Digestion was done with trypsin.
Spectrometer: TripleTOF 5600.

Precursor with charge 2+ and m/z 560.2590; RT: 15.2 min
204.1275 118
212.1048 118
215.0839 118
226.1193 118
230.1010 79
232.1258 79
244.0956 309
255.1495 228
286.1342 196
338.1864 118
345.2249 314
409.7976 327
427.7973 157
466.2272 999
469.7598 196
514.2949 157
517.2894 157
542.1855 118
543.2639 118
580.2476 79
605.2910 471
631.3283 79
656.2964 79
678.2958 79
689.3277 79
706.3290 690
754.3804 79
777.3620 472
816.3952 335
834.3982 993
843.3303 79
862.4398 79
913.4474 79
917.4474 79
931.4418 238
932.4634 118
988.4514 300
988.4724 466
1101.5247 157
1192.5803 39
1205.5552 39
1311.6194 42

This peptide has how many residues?
It has 12 residues.

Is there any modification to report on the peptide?
No reportable modification.

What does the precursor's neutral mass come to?
1118.503 Da, found by subtracting 1.00728 from the m/z and multiplying the difference by 2.

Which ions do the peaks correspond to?
y6	605.2910
y7	706.3290
y8	777.3620
y9	834.3982
y10	931.4418
y10(2+)	466.2272
y11	988.4724
y9-H2O	816.3952
y10-H2O	913.4474
int GPG	212.1048
int PGA	226.1193

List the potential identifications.
MGPGATTGGNEK (near certain, 99%)

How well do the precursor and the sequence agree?
Expected m/z 560.2586; deviation +0.7 ppm.